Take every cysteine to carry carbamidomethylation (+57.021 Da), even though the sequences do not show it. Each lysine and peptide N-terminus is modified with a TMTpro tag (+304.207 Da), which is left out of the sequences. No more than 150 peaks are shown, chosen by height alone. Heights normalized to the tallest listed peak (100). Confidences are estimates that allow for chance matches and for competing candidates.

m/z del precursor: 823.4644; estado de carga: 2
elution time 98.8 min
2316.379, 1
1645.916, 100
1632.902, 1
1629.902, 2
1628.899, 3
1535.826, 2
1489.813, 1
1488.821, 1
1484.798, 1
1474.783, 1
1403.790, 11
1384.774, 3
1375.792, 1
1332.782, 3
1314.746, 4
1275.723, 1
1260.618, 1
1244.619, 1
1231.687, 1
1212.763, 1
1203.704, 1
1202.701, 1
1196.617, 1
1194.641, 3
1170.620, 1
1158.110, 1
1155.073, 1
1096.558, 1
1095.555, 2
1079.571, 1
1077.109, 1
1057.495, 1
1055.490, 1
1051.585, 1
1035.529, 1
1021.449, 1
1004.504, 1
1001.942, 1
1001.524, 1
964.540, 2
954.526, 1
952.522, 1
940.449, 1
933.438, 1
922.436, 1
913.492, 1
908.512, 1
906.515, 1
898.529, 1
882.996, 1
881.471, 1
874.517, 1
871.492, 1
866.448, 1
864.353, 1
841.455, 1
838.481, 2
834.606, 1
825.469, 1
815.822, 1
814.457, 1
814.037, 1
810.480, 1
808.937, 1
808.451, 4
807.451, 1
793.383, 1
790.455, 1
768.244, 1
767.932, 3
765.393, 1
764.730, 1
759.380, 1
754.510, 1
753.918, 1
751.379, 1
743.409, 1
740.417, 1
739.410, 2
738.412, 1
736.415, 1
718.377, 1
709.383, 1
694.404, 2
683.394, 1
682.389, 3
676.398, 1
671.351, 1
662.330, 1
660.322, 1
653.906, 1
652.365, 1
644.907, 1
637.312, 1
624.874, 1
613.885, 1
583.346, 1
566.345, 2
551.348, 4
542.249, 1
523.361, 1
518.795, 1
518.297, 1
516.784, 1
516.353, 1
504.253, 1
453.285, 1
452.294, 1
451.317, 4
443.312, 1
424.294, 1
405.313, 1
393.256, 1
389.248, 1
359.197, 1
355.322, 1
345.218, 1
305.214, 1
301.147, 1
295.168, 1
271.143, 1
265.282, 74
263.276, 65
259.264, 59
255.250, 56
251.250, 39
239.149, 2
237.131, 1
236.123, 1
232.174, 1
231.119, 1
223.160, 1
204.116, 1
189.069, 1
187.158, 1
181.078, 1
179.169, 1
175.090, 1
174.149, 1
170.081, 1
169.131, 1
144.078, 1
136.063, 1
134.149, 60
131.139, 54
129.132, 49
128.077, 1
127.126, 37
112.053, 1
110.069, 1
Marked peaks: y1 +K 451.317, y2 +D 566.345, y3 +Q 694.404, y4 +N 808.451, y6 +GV 964.540, y8 +VM 1194.641, b2 +FV 551.348, b3 +M 682.389, b4 +G 739.410, b5 +V 838.481, b6 +N 952.522, y3-H2O 676.398, a2 523.361, a5 810.480, parent-H2O++ 814.457, parent 1645.916, tag ion 305.214, reporter 127.126, reporter 129.132, reporter 131.139, reporter 134.149, b3 isotope 683.394, b4 isotope 740.417
Ranking:
- FVMGVNQDK [90%]
Modifications: only the fixed ones; Calculated mass: 1644.9155 Da; Precursor mass error: -0.7 ppm; Bond coverage: 8 of 8; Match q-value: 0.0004; Neutral mass: 1644.914 Da

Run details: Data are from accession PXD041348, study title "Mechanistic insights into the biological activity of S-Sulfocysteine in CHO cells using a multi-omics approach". The sample originates from Cricetulus griseus. Sample conditions: run type: fraction series; strain: CHO-K1 GS; material: cells; extract: tryptic peptides, high pH reversed-phase fraction; fraction: fraction 4. The protease here was trypsin. MS instrument: timsTOF Pro.